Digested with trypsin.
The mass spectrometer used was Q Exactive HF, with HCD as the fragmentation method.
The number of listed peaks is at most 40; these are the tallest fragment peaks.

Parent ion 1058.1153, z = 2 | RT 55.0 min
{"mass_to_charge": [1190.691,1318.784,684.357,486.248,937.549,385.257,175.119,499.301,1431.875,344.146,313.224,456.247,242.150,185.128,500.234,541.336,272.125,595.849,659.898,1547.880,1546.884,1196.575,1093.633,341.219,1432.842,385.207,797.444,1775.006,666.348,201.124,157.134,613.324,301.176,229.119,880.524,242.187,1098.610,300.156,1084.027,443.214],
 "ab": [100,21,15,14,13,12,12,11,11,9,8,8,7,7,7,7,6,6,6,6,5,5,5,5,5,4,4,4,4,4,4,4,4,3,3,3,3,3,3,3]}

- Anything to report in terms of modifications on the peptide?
  No modifications to list.

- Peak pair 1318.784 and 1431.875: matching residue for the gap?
  That is a gap of 113.091, so it matches leucine or isoleucine (L/I) (residue mass 113.084).

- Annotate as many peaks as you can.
  157.134 a2, 175.119 y1, 185.128 b2, 201.124 int. DL-CO, 229.119 int. DL, 242.150 b3, 242.187 int. IK, 272.125 int. GVD, 300.156 int. VAE, 313.224 a4, 341.219 b4, 344.146 int. DLD, 385.207 int. IGVD, 385.257 y3, 443.214 int. VDLD, 456.247 b5, 595.849 y12(2+), 659.898 y13(2+), 666.348 b7-H2O, 684.357 b7, 797.444 b8, 880.524 y8, 937.549 y9, 1093.633 y11, 1190.691 y12, 1318.784 y13, 1431.875 y14, 1546.884 y15, 1547.880 y15 M+1, 1775.006 y17

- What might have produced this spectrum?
    AIGVDLDIKPGVGPVVAEPIR (secure, 99%)

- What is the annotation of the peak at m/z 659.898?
  The ion y13(2+) accounts for m/z 659.898: the last 13 residues (KPGVGPVVAEPIR), charge 2+.